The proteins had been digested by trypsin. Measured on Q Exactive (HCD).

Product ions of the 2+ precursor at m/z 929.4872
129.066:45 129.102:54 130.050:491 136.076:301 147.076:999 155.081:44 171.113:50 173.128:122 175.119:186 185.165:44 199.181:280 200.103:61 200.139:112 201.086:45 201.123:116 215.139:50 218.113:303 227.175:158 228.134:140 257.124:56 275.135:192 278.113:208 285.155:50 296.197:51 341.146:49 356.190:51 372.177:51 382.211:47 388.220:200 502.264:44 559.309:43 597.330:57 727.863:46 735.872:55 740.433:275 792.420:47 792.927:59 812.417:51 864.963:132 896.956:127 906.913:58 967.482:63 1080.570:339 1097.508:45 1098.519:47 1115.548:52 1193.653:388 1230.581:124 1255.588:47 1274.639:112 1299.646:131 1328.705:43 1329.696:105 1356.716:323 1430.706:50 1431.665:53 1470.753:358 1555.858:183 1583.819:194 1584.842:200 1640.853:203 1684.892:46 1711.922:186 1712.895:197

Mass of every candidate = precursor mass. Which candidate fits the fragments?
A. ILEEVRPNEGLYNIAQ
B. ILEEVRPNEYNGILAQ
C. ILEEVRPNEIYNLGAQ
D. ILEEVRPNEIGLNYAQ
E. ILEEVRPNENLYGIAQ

The answer is C. Matching the b and y ions to the spectrum gives 8 for A, 8 for B, 18 for C, 10 for D and 11 for E.

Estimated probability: 99%
Interpreted peaks: y(1)-H2O+ = 129.066; y(1)-NH3+ = 130.050; Y immonium = 136.076; y(1)+ = 147.076; LG internal = 171.113; a(2)+ = 199.181; y(2)-H2O+ = 200.103; NL-CO internal = 200.139; y(2)-NH3+ = 201.086; y(2)+ = 218.113; b(2)+ = 227.175; NL internal = 228.134; y(3)-H2O+ = 257.124; y(3)+ = 275.135; YN internal = 278.113; NLG internal = 285.155; PNE internal = 341.146; NLGA internal = 356.190; LEE internal = 372.177; y(4)+ = 388.220; y(5)+ = 502.264; b(10)++ = 597.330; b(12)++ = 735.872; b(6)+ = 740.433; b(13)++ = 792.420; b(13)++ 13C = 792.927; b(14)-NH3++ = 812.417; b(9)+ = 1080.570; b(10)+ = 1193.653; y(11)+ = 1274.639; b(11)+ = 1356.716; b(12)+ = 1470.753; b(13)+ = 1583.819; b(14)+ = 1640.853; b(15)+ = 1711.922